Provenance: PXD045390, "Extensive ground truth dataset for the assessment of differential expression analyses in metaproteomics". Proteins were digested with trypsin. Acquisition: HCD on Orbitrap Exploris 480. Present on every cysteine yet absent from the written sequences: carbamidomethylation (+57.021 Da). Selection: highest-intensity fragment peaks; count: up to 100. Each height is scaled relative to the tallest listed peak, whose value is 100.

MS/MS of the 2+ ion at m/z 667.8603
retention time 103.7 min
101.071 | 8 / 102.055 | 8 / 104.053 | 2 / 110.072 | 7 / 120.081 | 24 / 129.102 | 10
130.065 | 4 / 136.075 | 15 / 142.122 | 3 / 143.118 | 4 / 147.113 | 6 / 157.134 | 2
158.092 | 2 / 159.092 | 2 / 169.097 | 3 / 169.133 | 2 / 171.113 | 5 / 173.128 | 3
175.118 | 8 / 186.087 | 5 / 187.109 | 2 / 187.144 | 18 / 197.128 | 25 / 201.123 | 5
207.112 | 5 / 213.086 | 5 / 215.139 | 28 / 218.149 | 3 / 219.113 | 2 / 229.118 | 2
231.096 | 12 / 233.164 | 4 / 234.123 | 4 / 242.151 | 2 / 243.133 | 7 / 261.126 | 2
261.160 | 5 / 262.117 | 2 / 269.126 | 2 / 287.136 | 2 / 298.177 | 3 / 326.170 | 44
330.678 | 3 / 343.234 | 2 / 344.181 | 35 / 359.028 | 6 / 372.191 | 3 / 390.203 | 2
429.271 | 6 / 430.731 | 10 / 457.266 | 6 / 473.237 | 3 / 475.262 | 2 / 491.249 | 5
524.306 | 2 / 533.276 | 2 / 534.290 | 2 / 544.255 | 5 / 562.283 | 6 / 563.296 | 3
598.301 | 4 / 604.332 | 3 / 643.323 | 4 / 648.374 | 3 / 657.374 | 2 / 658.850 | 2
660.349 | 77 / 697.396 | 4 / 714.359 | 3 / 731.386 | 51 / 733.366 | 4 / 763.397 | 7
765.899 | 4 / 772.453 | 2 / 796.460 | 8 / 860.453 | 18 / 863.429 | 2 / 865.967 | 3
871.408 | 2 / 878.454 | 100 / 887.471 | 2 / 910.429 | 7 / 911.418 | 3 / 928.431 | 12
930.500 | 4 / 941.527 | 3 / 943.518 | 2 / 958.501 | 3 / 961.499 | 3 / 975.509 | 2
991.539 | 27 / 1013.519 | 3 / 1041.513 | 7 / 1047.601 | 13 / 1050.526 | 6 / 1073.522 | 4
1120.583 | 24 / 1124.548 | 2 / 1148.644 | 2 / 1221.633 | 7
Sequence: ITEIFAPAM(+15.99)LGR
ID confidence: 0.85
Runners-up: anything else 0.15
PTMs: oxidation on M9
Theoretical neutral mass: 1333.7064 Da
Observed mass: 1333.706 Da
Order not shown by the fragments: A8-G11
Ion assignments: y8+ 878.454, y6+ 660.349, y7+ 731.386, b3-H2O+ 326.170, b3+ 344.181, b2+ 215.139, y9+ 991.539, b2-H2O+ 197.128, y10+ 1120.583, immonium F 120.081, a2+ 187.144, int. TE 231.096, y1+ 175.118, immonium E 102.055, y11+ 1221.633, int. EI 243.133, a4+ 429.271, b4+ 457.266, int. TEIF 491.249, int. TE-H2O 213.086, int. IF 261.160, int. LG 171.113, y6-NH3+ 643.323, int. IF-CO 233.164, int. LG-CO 143.118, y7-NH3+ 714.359, y5+ 563.296, int. EIF-H2O 372.191, y6++ 330.678, b5+ 604.332, int. AP 169.097, y1-NH3+ 158.092, int. EIF 390.203, immonium M 104.053, int. M(+15.99)L 261.126, int. FA 219.113, parent-H2O++ 658.850